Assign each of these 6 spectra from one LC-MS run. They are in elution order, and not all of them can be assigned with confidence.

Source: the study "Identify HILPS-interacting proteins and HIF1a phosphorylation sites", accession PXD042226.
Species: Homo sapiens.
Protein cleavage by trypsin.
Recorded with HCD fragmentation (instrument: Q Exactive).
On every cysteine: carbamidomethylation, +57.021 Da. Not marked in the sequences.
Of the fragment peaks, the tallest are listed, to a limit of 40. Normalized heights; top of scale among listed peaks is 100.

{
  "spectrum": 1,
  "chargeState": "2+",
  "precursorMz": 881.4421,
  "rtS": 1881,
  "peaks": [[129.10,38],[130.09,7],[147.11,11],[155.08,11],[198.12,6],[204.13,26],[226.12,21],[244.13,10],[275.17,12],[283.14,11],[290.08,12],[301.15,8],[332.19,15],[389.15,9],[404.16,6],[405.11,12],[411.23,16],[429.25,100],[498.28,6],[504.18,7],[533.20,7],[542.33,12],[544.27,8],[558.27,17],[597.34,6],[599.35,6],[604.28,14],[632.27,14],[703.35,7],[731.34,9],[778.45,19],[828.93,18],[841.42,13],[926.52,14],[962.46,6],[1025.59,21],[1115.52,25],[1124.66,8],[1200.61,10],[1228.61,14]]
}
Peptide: unidentified

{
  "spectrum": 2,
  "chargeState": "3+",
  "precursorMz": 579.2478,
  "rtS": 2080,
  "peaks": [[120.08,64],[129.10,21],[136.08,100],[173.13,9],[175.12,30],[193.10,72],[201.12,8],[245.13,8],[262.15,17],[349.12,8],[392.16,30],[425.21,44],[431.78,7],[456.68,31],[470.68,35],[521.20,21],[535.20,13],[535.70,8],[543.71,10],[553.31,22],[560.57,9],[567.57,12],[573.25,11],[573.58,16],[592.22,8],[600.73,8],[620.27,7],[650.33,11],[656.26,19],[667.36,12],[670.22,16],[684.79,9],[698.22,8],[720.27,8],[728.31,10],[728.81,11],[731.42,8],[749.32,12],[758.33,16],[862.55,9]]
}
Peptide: GYFEYIEENKYSR, carrying a calcium ion in place of two protons (+37.947 Da) at an undetermined site
Confidence in the match: 90%
Fragment annotation: 136.08 -> imm. Y; 193.10 -> a2; 120.08 -> imm. F; 425.21 -> y3; 175.12 -> y1; 553.31 -> y4; 656.26 -> b10++; 262.15 -> y2; 670.22 -> a5; 573.58 -> p-NH3+++; 758.33 -> y11++; 749.32 -> y11-H2O++; 650.33 -> y5-NH3; 573.25 -> p-H2O+++; 684.79 -> y10++; 245.13 -> y2-NH3; 698.22 -> b5

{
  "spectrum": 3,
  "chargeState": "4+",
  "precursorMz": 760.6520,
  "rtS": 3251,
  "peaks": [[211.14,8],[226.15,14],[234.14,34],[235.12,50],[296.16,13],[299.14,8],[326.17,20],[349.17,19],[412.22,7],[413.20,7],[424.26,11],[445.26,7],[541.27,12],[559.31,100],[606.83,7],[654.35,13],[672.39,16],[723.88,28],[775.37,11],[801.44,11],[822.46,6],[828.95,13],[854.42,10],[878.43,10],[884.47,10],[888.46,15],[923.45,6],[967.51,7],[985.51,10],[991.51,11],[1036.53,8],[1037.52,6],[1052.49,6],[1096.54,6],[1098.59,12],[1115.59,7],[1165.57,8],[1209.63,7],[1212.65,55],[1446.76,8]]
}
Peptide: unassigned

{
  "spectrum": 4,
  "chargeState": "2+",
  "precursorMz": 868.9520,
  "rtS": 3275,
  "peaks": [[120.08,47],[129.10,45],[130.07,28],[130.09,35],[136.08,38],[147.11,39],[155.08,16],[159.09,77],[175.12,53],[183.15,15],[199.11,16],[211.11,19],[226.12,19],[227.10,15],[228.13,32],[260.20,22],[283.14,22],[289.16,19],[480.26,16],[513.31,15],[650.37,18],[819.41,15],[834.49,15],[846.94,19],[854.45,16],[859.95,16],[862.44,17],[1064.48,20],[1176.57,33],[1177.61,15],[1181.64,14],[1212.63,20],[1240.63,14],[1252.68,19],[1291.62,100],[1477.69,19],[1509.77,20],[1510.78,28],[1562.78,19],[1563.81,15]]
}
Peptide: VQSDGQIVLVDDWIK and a sodium ion in place of a proton (+21.982 Da), position not fixed by the fragments
Confidence in the match: 40%
Fragment annotation: 1291.62 -> b12; 159.09 -> imm. W; 129.10 -> y1-H2O; 147.11 -> y1; 130.09 -> y1-NH3; 228.13 -> b2; 1510.78 -> y13 M+1; 260.20 -> y2; 1509.77 -> y13; 1477.69 -> b13; 211.11 -> b2-NH3; 859.95 -> p-H2O++; 819.41 -> y14++

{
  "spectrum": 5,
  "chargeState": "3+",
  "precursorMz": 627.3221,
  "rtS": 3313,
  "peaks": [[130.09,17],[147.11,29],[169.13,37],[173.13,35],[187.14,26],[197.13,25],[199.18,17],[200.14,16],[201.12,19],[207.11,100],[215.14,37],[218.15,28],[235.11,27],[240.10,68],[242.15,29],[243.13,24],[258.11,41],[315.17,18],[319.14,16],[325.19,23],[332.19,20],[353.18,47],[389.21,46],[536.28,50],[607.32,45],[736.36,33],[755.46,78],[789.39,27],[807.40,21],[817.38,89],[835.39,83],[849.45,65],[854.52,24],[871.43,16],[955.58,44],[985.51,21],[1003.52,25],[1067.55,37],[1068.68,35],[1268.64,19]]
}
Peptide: EQLLQSNPVLEAFGNAK, carrying a sodium ion in place of a proton (+21.982 Da) at an undetermined site
Confidence in the match: 90%
Fragment annotation: 240.10 -> b2-H2O; 536.28 -> y5; 353.18 -> b3-H2O; 389.21 -> y4; 607.32 -> y6; 258.11 -> b2; 1067.55 -> y10; 147.11 -> y1; 218.15 -> y2; 332.19 -> y3; 201.12 -> y2-NH3; 315.17 -> y3-NH3; 130.09 -> y1-NH3; 319.14 -> int. FGN; 871.43 -> y8; 200.14 -> y2-H2O

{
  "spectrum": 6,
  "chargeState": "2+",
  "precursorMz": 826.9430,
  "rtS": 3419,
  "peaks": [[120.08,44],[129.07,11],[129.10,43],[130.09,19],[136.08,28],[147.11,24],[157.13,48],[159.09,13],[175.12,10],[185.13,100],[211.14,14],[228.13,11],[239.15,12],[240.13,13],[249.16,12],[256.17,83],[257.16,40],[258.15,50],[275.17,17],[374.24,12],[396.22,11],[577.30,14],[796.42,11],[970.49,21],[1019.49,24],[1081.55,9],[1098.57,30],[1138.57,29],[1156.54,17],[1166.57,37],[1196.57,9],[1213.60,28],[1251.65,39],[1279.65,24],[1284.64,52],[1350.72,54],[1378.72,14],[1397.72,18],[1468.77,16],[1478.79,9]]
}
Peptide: LAALADQWQFLVQK, carrying a sodium ion in place of a proton (+21.982 Da) at an undetermined site
Confidence in the match: 90%
Fragment annotation: 185.13 -> b2; 256.17 -> b3; 1350.72 -> a12; 1284.64 -> y10; 258.15 -> y2-NH3; 157.13 -> a2; 120.08 -> imm. F; 129.10 -> y1-H2O; 257.16 -> y2-H2O; 1251.65 -> a11; 1166.57 -> b10; 1138.57 -> a10; 1213.60 -> y9; 147.11 -> y1; 1279.65 -> b11; 1019.49 -> b9; 130.09 -> y1-NH3; 1397.72 -> y11; 275.17 -> y2; 1468.77 -> y12; 577.30 -> b6; 1378.72 -> b12; 159.09 -> imm. W; 374.24 -> y3; 228.13 -> int. VQ; 1196.57 -> y9-NH3